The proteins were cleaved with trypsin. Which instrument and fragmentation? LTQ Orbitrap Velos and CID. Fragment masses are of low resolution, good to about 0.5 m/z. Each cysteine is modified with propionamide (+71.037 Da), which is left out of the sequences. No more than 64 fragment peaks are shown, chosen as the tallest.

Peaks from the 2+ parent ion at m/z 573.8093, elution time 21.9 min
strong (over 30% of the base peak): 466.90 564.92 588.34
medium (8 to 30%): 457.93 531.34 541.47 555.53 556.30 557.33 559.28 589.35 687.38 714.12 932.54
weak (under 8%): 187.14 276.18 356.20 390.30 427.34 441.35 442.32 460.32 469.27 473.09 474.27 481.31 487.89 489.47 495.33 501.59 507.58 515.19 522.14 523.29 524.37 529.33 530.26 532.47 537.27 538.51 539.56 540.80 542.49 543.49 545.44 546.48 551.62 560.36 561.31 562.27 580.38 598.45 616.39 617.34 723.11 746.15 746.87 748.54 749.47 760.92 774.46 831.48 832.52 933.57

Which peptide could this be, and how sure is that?
TLTGSVGPSATR
Probability correct: 0.99

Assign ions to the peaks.
m/z 187.14: a2
m/z 276.18: y2
m/z 442.32: b5-18
m/z 457.93: y10-18^2
m/z 460.32: b5
m/z 466.90: y10^2
m/z 531.34: y5
m/z 532.47: y5 iso1
m/z 541.47: b6-18
m/z 542.49: b6-18 iso1
m/z 559.28: b6
m/z 560.36: b6 iso1
m/z 564.92: precursor-18^2
m/z 588.34: y6
m/z 589.35: y6 iso1
m/z 598.45: b7-18
m/z 616.39: b7
m/z 687.38: y7
m/z 774.46: y8
m/z 831.48: y9
m/z 832.52: y9 iso1
m/z 932.54: y10
m/z 933.57: y10 iso1

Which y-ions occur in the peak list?
y2, y5, y6, y7, y8, y9 and y10.

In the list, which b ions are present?
b5, b6 and b7.